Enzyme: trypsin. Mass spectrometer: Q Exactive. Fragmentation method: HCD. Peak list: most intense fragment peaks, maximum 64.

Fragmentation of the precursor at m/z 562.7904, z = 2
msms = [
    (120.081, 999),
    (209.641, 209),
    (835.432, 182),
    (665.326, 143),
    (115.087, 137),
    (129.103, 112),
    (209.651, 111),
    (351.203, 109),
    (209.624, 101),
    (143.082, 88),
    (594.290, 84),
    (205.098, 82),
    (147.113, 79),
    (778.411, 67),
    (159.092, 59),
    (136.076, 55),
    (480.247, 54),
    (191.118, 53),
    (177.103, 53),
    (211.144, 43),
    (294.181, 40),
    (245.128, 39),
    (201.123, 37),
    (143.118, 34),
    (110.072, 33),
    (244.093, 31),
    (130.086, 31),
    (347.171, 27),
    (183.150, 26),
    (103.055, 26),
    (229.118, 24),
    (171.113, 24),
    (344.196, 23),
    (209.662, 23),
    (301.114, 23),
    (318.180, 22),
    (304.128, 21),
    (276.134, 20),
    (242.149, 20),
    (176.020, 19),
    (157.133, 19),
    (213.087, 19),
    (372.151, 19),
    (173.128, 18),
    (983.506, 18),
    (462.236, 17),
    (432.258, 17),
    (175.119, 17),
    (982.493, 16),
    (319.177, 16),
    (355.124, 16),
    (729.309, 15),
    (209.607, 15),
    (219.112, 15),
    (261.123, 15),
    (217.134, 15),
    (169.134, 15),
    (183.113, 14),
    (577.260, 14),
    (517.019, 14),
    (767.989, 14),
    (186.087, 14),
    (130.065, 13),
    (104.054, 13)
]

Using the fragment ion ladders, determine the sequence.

A precursor at m/z 562.7904 with charge 2+ means a neutral mass of 1123.566 Da.

y-ion ladder, read starting at the C-terminus, from H2O plus a proton (19.018):
y1 147.113: +128.095 = K
y2 294.181: +147.068 = F
y3 351.203: +57.022 = G
y4 480.247: +129.044 = E
y5 594.290: +114.043 = N
y6 665.326: +71.036 = A
y7 778.411: +113.085 = L/I
y8 835.432: +57.021 = G
y9 982.493: +147.061 = F
Last y ion to MH+: 142.08 = maybe A + A

b-ion series, N-terminus onward, starting at 1.007 (a proton):
b2 143.082: +142.075 = maybe A + A
b4 347.171: +204.089 = possibly F + G

These singly charged ions give only part of the sequence: (142.075 Da)FGLANEGFK. Each L may be isoleucine.

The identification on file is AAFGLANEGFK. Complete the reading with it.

142.075 Da is AA, whose residues add up to 142.074.
The peptide's calculated mass is 1123.566 Da.

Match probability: 0.99
Assigned peaks: y1 (147.113), y2 (294.181), y3 (351.203), y4 (480.247), y5 (594.290), y6 (665.326), y7 (778.411), y8 (835.432), y9 (982.493), b2 (143.082), b4 (347.171), y1-H2O (129.103), y1-NH3 (130.086), y4-H2O (462.236), y5-NH3 (577.260), a2 (115.087), a4 (319.177), int(GL-CO) (143.118), int(GL) (171.113), int(FG-CO) (177.103), int(AN) (186.087), int(AF-CO) (191.118), int(FG) (205.098), int(AF) (219.112), int(GLA) (242.149), int(NE) (244.093), int(AFG) (276.134), int(NEG) (301.114), int(FGL) (318.180), int(ANEG) (372.151), Imm-F (120.081)